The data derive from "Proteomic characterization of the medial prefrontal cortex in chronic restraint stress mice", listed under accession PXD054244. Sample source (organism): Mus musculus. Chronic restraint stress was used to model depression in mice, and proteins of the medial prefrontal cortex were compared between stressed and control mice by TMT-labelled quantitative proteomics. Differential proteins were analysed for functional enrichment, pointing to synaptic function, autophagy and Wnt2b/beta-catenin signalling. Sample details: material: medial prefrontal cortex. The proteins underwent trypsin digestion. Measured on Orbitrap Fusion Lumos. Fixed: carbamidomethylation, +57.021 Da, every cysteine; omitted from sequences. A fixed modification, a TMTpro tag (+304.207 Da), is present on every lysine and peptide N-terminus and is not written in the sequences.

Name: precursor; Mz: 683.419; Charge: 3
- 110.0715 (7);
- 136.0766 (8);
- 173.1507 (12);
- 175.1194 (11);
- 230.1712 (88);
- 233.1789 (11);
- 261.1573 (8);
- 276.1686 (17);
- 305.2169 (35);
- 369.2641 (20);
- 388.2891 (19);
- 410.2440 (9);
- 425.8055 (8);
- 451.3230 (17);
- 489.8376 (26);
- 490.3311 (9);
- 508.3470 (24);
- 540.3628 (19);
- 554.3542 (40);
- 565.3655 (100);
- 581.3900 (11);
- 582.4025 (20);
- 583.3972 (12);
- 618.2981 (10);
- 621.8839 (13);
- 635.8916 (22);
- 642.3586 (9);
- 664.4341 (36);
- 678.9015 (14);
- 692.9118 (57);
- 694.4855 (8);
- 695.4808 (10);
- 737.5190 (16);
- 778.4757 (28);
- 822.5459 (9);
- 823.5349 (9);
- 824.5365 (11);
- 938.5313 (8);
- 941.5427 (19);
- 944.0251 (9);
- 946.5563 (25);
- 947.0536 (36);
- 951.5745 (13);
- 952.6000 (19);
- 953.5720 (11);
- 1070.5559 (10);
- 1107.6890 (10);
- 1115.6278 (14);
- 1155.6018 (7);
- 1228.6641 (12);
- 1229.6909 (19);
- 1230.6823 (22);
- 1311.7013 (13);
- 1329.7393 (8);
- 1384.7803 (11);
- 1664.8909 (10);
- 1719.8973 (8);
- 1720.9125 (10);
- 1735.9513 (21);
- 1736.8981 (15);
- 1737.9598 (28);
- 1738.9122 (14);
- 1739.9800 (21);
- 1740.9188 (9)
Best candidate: KLQEYNVGGK
Confidence in the match: very strong, 99%
Mods: only the fixed ones
Calculated mass: 2047.2248 Da
Matched intensity: 39%
Cleavages seen: 9 of 9
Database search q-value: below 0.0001
Protein match: Large proline-rich protein BAG6 (Bag6, Q9Z1R2)
Location: 71-80
Taxon: Mus musculus
Measured neutral mass: 2047.235 Da
Peak identities:
m/z 136.08: immonium Y
m/z 305.22: tag ion
m/z 369.26: b1^2+
m/z 425.81: b2^2+
m/z 451.32: y1
m/z 489.84: b3^2+
m/z 490.33: y2-18
m/z 508.35: y2
m/z 554.35: b4^2+
m/z 565.37: y3
m/z 635.89: b5^2+
m/z 664.43: y4
m/z 692.91: b6^2+
m/z 737.52: b1
m/z 778.48: y5
m/z 941.54: y6